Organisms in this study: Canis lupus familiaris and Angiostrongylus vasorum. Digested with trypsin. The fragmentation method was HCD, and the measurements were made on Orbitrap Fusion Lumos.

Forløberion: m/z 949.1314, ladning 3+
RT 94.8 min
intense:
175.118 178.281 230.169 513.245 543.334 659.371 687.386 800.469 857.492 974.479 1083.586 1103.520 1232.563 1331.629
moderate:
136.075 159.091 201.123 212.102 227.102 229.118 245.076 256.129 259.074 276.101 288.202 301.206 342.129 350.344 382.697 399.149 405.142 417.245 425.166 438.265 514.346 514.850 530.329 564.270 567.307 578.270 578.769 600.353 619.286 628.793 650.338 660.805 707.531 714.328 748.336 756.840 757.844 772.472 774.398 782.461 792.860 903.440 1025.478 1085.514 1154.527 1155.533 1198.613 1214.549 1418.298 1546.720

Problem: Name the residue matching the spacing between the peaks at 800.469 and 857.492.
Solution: gap=57.023; residue=glycine (G); residue mass=57.021

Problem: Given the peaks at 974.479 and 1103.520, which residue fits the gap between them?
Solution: The gap amounts to 129.041; the matching residue is glutamate (E) at residue mass 129.043.

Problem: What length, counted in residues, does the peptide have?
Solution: It contains 24 residues.

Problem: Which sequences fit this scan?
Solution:
1. (+229.16)-ALEGSLGPEDTSQVEEAEDELEIR (0.99)

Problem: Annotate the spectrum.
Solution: 175.118 y1, 288.202 y2, 417.245 y3, 530.329 y4, 659.371 y5, 774.398 y6, 903.440 y7, 974.479 y8, 1103.520 y9, 1232.563 y10, 1331.629 y11, 1546.720 y13, 301.206 b1, 543.334 b3, 600.353 b4, 687.386 b5, 800.469 b6, 857.492 b7, 1083.586 b9, 1198.613 b10, 1085.514 y9-H2O, 1214.549 y10-H2O, 782.461 b6-H2O, 772.472 a6, 201.123 int(SL), 227.102 int(PE), 229.118 int(VE), 245.076 int(ED), 342.129 int(PED), 399.149 int(GPED), 230.169 tag ion

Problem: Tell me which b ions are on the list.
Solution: b1, b3, b4, b5, b6, b7, b9 and b10.

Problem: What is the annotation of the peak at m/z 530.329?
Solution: At m/z 530.329: y4, corresponding to the last 4 residues (LEIR), charge 1+.

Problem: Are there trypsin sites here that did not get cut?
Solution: None were missed.